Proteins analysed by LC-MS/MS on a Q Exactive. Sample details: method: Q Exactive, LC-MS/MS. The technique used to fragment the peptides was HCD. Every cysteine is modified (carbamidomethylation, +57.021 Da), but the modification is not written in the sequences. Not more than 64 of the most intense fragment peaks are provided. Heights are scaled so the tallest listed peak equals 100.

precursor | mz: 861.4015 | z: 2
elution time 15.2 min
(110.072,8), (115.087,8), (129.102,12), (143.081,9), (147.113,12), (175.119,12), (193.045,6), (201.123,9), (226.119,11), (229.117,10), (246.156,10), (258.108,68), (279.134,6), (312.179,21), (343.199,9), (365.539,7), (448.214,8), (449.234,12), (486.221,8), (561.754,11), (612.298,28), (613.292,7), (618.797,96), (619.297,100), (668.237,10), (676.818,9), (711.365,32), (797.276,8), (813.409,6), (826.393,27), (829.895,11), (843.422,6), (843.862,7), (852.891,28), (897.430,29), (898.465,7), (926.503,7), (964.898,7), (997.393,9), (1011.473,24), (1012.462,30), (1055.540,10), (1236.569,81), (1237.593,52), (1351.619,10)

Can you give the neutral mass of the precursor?
1720.788 Da [(m/z − 1.00728) × 2].

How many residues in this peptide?
The peptide has 15 residues.

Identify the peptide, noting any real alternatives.
AADIDPQNADVYHHR
Probability correct: 99%

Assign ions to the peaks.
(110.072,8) Imm-H, (115.087,8) a2+, (129.102,12) n/a, (143.081,9) b2+, (147.113,12) n/a, (175.119,12) y1+, (193.045,6) n/a, (201.123,9) internal-DI-CO, (226.119,11) internal-PQ, (229.117,10) internal-DI, (246.156,10) n/a, (258.108,68) b3+, (279.134,6) n/a, (312.179,21) y2+, (343.199,9) n/a, (365.539,7) n/a, (448.214,8) n/a, (449.234,12) y3+, (486.221,8) b5+, (561.754,11) y9-NH3++, (612.298,28) y4+, (613.292,7) n/a, (618.797,96) y10++, (619.297,100) y10++ isotope, (668.237,10) n/a, (676.818,9) n/a, (711.365,32) y5+, (797.276,8) n/a, (813.409,6) n/a, (826.393,27) y6+, (829.895,11) n/a, (843.422,6) n/a, (843.862,7) n/a, (852.891,28) prec-NH3++, (897.430,29) y7+, (898.465,7) n/a, (926.503,7) n/a, (964.898,7) n/a, (997.393,9) n/a, (1011.473,24) y8+, (1012.462,30) n/a, (1055.540,10) n/a, (1236.569,81) y10+, (1237.593,52) n/a, (1351.619,10) y11+

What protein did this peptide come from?
Mitochondrial import receptor subunit TOM70 (TOMM70, O94826), residues 393 to 407.

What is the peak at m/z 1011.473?
The ion observed at m/z 1011.473 is y8+. It represents the last 8 residues (NADVYHHR), charge 1+.

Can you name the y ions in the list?
y1, y2, y3, y4, y5, y6, y7, y8, y10 and y11.

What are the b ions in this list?
b2, b3 and b5.